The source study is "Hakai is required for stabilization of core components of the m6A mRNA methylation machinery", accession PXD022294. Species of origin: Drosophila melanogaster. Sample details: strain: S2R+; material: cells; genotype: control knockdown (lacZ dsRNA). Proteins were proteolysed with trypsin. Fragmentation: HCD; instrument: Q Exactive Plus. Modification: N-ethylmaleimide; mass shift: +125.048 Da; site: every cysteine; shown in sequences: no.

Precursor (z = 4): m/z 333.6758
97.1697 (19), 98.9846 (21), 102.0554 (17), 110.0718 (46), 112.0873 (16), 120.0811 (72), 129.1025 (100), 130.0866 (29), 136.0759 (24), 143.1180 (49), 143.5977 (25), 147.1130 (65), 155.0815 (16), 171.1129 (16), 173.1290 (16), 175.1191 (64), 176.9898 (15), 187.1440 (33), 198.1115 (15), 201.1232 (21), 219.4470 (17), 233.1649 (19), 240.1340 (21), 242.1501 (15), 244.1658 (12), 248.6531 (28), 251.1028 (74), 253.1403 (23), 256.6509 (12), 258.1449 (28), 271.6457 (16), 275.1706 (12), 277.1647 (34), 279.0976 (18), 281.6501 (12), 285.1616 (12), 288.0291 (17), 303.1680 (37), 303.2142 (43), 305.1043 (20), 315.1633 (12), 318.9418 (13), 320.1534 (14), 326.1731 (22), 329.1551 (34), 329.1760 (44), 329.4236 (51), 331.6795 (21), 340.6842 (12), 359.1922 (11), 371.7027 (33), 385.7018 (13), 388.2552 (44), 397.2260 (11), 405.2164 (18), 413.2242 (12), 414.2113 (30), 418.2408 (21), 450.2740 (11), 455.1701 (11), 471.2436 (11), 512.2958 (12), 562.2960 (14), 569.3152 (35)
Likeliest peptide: HREFSLGSDKR (near certain)
Modifications: none; Calculated monoisotopic mass: 1330.6742 Da; Bonds covered: 6 of 10; Taxon: Drosophila melanogaster; Observed mass: 1330.674 Da; Stretches of unproven order: H1-S5
Fragment assignments:
- 120.0811: immonium F
- 175.1191: y1
- 329.4236: parent-17^4
- 110.0718: immonium H
- 329.1760: parent-18^4
- 303.2142: y2
- 329.1551: b5^2
- 414.2113: b7^2
- 258.1449: internal SLG
- 143.5977: y2-17^2
- 253.1403: y4^2
- 418.2408: y3
- 240.1340: internal SLG-18
- 405.2164: internal FSLG
- 102.0554: immonium E
- 112.0873: immonium R-17
- 562.2960: y5
- 320.1534: b5-18^2
- 385.7018: b6^2
- 281.6501: y5^2